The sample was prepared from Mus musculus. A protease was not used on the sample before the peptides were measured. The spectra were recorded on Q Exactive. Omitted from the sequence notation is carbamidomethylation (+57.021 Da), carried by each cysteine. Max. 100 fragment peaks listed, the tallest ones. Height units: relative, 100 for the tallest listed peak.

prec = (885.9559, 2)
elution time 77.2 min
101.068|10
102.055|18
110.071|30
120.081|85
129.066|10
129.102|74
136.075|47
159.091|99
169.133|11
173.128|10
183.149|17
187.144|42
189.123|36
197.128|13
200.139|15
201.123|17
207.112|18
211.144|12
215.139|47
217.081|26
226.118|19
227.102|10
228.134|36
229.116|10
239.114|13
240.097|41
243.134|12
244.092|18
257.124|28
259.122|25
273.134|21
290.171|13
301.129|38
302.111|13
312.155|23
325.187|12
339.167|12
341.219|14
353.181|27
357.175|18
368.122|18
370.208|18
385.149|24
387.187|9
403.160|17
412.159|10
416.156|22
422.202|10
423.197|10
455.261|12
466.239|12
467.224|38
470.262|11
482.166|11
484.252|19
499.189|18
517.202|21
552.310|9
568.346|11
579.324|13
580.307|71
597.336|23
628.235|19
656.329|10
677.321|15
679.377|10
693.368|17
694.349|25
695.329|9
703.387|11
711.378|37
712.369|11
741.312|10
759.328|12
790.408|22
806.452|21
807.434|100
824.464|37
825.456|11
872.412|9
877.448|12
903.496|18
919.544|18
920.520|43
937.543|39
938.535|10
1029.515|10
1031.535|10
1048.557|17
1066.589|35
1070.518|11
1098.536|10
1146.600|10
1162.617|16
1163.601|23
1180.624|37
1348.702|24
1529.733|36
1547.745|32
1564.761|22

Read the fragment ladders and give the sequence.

Converting the precursor at m/z 885.9559 (2+) to neutral mass gives 1769.897 Da.

b ladder (N-terminus first), start = proton (1.007):
b2 257.124: +256.117 = tentatively Q + Q
b3 370.208: +113.084 = L/I
b4 484.252: +114.044 = N
b5 597.336: +113.084 = L/I
b6 711.378: +114.042 = N
b7 824.464: +113.086 = L/I
b8 937.543: +113.079 = L/I
b9 1066.589: +129.046 = E
b10 1180.624: +114.035 = N
From the final b ion to the full peptide (MH+, water subtracted): 572.27 = a gap that this step does not resolve

From these steps alone: {256.117}LNLNLLEN{572.27}. L is written for L/I.

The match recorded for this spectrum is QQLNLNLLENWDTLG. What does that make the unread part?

256.117 = QQ (calculated 256.117)
572.27 = WDTLG (calculated 572.259)
The whole peptide comes to 1769.895 Da, against 1769.897 measured.

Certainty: confident, 99%
Ion assignments:
102.055	imm E
159.091	imm W
187.144	internal TL-CO
189.123	y2
197.128	internal TL-H2O
200.139	internal LN-CO
215.139	internal TL
217.081	internal DT
228.134	internal LN
239.114	b2-H2O
240.097	b2-NH3
243.134	internal LE
244.092	internal EN
257.124	b2
273.134	internal NW-CO
290.171	y3
301.129	internal NW
302.111	internal WD
339.167	internal LEN-H2O
341.219	internal LNL
353.181	b3-NH3
357.175	internal LEN
370.208	b3
385.149	internal WDT-H2O
387.187	y4-H2O
403.160	internal WDT
416.156	internal NWD
455.261	internal LNLN
466.239	b4-H2O
467.224	b4-NH3
470.262	internal NLLE
484.252	b4
517.202	internal NWDT
579.324	b5-H2O
580.307	b5-NH3
597.336	b5
693.368	b6-H2O
694.349	b6-NH3
711.378	b6
806.452	b7-H2O
807.434	b7-NH3
824.464	b7
877.448	parent-NH3(2+)
919.544	b8-H2O
920.520	b8-NH3
937.543	b8
1066.589	b9
1162.617	b10-H2O
1163.601	b10-NH3
1180.624	b10
1348.702	b11-H2O
1564.761	b13-H2O